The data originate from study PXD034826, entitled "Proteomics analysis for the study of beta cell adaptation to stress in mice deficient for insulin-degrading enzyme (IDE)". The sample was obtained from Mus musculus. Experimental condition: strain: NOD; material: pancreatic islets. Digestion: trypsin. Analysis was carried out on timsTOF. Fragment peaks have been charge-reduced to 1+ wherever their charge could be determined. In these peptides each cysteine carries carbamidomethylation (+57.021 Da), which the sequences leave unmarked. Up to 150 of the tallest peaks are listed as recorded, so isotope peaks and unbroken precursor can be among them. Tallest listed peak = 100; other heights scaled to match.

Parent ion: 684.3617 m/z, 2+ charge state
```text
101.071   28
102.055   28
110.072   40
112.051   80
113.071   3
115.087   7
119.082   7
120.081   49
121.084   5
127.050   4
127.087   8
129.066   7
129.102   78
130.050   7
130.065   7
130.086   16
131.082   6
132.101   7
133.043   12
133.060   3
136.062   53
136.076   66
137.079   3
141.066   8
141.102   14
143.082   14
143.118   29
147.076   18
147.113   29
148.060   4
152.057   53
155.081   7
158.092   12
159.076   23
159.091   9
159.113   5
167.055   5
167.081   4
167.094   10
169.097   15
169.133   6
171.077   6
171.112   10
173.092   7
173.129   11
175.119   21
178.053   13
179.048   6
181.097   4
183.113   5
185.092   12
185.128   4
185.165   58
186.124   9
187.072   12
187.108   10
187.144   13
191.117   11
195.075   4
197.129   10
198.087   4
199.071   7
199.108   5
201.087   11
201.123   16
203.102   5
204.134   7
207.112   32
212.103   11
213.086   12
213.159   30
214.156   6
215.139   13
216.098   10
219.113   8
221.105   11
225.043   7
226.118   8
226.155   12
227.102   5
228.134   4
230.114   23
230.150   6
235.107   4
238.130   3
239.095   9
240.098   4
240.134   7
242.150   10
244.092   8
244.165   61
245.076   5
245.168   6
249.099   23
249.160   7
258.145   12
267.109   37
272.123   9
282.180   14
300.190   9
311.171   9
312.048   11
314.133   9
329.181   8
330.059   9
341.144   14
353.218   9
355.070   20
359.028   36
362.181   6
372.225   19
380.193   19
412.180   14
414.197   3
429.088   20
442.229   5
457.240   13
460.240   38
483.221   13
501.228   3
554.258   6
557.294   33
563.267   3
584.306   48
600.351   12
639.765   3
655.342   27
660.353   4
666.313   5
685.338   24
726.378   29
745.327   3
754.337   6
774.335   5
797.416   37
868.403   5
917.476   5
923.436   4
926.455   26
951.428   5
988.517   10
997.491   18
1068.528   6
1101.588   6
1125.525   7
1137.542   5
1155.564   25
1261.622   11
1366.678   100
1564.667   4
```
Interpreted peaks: immonium E (102.06) | y1-H2O (129.10) | y1-NH3 (130.09) | y1 (147.11) | a2 (185.17) | int SAA-H2O (212.10) | b2 (213.16) | int GAP (226.12) | y2-H2O (226.16) | int SAA (230.11) | int AAP (240.13) | int DGA (244.09) | y2 (244.17) | y2 isotope (245.17) | int AAE (272.12) | b3-H2O (282.18) | b3 (300.19) | int AAAP (311.17) | int APDG (341.14) | b4-H2O (353.22) | y4 (372.23) | y6 (584.31) | y7 (655.34) | y8 (726.38) | y9 (797.42) | y10 (926.46) | y11 (997.49) | y12 (1068.53) | y13-H2O (1137.54) | y13 (1155.56)
Peptide call: VLSAAEAAAPDGAPK 99%
Calculated mass: 1366.7092 Da
Precursor error: -0.3 ppm
Bond coverage: 11 of 14
Protein match: N-alpha-acetyltransferase 30 (Naa30, B7ZWG0)
Residues: 105-119
Precursor neutral mass: 1366.709 Da
Residues whose order the peaks leave open: V1-L2, P10-D11, G12-A13